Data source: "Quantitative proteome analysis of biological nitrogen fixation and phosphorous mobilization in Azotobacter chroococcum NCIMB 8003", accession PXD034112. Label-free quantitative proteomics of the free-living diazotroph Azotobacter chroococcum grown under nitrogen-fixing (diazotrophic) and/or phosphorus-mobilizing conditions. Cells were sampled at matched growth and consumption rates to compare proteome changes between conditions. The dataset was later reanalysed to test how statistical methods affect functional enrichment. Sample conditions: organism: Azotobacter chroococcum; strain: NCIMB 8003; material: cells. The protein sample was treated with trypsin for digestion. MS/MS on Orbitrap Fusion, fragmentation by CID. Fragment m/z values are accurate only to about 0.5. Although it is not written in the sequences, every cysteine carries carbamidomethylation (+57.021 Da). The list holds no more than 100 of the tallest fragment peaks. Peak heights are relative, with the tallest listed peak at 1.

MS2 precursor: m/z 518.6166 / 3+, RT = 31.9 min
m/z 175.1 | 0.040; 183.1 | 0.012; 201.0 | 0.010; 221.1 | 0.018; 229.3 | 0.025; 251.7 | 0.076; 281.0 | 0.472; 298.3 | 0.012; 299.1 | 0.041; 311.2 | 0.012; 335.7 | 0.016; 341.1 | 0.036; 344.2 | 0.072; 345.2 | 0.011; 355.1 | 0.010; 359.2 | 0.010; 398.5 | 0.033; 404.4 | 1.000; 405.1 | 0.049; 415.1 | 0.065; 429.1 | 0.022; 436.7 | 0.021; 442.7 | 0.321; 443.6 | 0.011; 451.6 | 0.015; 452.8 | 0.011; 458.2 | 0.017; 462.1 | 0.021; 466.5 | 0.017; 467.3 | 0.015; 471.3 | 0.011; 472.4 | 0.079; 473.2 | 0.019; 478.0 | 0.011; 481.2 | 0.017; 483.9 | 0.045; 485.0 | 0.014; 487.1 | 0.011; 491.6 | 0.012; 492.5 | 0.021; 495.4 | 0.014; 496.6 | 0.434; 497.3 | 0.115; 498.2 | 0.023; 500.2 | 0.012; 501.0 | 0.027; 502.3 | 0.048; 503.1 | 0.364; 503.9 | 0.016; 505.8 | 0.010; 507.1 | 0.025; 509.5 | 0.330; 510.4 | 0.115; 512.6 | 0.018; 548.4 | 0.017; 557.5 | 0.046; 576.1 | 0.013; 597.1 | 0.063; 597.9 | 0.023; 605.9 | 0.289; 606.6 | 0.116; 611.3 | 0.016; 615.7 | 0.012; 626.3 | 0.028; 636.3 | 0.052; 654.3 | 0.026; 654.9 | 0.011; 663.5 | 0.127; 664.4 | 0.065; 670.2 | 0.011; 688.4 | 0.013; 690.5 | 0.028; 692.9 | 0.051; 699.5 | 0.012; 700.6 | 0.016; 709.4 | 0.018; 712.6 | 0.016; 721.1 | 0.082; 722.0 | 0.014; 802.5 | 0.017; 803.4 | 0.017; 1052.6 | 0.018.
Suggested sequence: LDDPGIGLRDNGRR, probability 70%; or LDDPGLGLRDNGRR, probability 25%
Mass alone cannot separate the I and L versions.
What each peak is, taking the likeliest candidate:
y1	175.1
y4	502.3
y4^2	251.7
y8^2	472.4
y10^2	557.5
y11^2	605.9
y11^3	404.4
y12^2	663.5
y12^3	442.7
y13^2	721.1
b2	229.3
b3	344.2
b13^2	690.5